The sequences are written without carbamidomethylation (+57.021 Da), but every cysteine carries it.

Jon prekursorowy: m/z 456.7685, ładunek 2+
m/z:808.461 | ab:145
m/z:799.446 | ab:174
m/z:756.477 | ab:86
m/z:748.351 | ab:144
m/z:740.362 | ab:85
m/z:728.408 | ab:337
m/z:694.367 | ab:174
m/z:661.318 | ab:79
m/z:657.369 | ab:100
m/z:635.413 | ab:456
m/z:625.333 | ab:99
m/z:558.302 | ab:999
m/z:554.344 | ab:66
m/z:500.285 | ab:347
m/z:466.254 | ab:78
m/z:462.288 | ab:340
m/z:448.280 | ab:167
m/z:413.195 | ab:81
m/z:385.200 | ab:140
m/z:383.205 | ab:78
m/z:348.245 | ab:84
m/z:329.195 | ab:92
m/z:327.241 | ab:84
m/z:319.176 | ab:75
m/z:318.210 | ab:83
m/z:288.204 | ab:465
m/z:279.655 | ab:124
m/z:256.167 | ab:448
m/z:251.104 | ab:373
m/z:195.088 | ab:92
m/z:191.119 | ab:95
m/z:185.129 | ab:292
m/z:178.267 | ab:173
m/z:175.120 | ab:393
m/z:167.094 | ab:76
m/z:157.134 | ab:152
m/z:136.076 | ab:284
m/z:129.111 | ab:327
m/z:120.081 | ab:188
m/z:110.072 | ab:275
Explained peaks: 175.120 y1 +R, 558.302 y5, 279.655 y5++, 657.369 y6 +V, 728.408 y7 +A, 799.446 y8 +A, 185.129 b2 +IA, 256.167 b3 +A, 157.134 a2
Suggested sequence: IAAVPAQSR
Chance of being right: 99%
Formula: C39H69N13O12 | Theoretical neutral mass: 911.5189 Da | Protein match: Exported protein, TonB-dependent receptor protein (RHE_CH02695, Q2K6S0) | Taxon: Rhizobium etli

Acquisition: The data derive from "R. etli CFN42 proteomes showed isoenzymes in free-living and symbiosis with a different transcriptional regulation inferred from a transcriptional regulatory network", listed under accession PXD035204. Sample species: Rhizobium etli CFN 42. Sample details: strain: CFN42; material: bacteroids from root nodules; setting: symbiosis with Phaseolus vulgaris; time: 18 days post-inoculation. The enzyme used for digestion was trypsin. Acquisition details: instrument LTQ, fragmentation HCD.